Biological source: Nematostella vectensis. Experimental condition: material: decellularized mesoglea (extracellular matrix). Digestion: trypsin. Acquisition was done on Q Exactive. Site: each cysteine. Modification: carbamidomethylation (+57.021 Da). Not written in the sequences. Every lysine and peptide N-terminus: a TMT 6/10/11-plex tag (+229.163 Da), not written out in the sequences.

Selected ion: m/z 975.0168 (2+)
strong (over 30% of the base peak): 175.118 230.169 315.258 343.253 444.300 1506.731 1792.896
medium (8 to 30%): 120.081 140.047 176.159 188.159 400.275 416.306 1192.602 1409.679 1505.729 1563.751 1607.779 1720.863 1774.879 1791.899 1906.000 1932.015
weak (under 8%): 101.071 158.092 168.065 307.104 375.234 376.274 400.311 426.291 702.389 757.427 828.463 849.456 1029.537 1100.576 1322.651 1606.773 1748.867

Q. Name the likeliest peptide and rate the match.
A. LTPSEANSAFQAQSLR, 99%

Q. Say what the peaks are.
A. 101.071 -> immonium Q | 120.081 -> immonium F | 158.092 -> y1-NH3 | 175.118 -> y1 | 230.169 -> cleaved tag | 315.258 -> a1 | 343.253 -> b1 | 375.234 -> y3 | 416.306 -> a2 | 426.291 -> b2-H2O | 444.300 -> b2 | 702.389 -> y6 | 757.427 -> b5 | 828.463 -> b6 | 849.456 -> y7 | 1029.537 -> b8 | 1100.576 -> b9 | 1192.602 -> y11 | 1505.729 -> y14 | 1606.773 -> y15

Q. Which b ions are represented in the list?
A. b1, b2, b5, b6, b8 and b9.

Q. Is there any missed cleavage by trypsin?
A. The peptide contains none.

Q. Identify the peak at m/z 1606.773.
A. mz=1606.773; ion=y15; description=the last 15 residues (TPSEANSAFQAQSLR), charge 1+

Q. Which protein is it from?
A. Uncharacterized protein (NEMVEDRAFT_v1g233333, A7SL41), residues 12 to 27.